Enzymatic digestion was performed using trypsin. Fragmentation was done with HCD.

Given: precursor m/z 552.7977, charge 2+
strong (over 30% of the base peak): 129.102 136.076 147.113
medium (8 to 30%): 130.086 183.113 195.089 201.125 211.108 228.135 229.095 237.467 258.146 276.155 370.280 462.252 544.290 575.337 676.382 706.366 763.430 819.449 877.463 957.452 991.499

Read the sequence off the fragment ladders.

Precursor record: m/z 552.7977 | charge 2+ | neutral mass 1103.581 Da.

y series, read from the C-terminus, beginning at water plus a proton (19.018):
y1 147.113: +128.095 = K
y2 276.155: +129.042 = E
y ion 462.252: +186.097 = a gap that could be W, or S + V
y ion 575.337: +113.085 = L/I
y ion 676.382: +101.045 = T
y ion 763.430: +87.048 = S
y ion 877.463: +114.033 = N
y ion 991.499: +114.036 = N
Step from the last y ion to MH+: 113.09 = L/I

From these steps alone: LNNSTL<gap 186.097>EK. L stands for leucine or isoleucine, which have the same mass.

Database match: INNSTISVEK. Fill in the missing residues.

SV accounts for the 186.097 gap (calc. 186.100).
Its calculated mass is 1103.582 Da, and the precursor gives 1103.581.

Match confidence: 0.99
Assignments: 129.102 = y1-H2O+ | 130.086 = y1-NH3+ | 147.113 = y1+ | 183.113 = IS-H2O internal | 201.125 = IS internal | 211.108 = b2-NH3+ | 228.135 = b2+ | 229.095 = NN internal | 258.146 = y2-H2O+ | 276.155 = y2+ | 462.252 = y4+ | 544.290 = precursor-NH3++ | 575.337 = y5+ | 676.382 = y6+ | 763.430 = y7+ | 877.463 = y8+ | 991.499 = y9+